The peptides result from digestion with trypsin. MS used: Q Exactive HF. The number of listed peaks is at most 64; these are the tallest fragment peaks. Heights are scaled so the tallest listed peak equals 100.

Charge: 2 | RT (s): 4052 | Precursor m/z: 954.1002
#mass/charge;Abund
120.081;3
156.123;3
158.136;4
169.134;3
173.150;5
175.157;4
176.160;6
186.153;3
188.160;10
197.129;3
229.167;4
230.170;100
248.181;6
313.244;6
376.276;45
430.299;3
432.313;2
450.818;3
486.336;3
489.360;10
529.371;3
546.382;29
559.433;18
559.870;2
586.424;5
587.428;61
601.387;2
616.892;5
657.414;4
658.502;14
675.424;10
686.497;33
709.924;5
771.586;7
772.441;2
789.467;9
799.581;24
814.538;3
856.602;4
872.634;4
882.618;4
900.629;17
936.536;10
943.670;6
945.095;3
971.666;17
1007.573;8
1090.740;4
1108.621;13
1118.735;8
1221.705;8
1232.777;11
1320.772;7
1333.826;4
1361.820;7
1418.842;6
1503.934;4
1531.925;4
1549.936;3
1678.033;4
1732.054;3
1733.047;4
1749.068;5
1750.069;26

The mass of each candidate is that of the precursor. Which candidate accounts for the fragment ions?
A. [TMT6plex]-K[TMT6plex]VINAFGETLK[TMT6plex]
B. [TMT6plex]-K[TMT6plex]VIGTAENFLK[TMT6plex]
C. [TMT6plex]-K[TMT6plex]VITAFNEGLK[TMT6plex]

Answer C: [TMT6plex]-K[TMT6plex]VITAFNEGLK[TMT6plex]. How many b and y ions match? 11 for A, 12 for B and 24 for C.

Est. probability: 0.99
Explained peaks: tag ion 230.170 | b1 587.428 | y1 376.276 | b2 686.497 | y3 546.382 | b3 799.581 | a1 559.433 | b4 900.629 | b5 971.666 | a2 658.502 | y8 1108.621 | b7 1232.777 | y2 489.360 | y6 936.536 | y4 675.424 | y5 789.467 | y9 1221.705 | b6 1118.735 | y7 1007.573 | a3 771.586 | b8 1361.820 | y10 1320.772 | b9 1418.842 | a5 943.670 | b7^2 616.892 | b9^2 709.924 | b10 1531.925 | a4 872.634 | b4-H2O 882.618 | y4-H2O 657.414 | a8 1333.826 | a6 1090.740 | a10 1503.934 | precursor-H2O^2 945.095 | b5^2 486.336 | Imm-F 120.081 | b6^2 559.870 | y5-NH3 772.441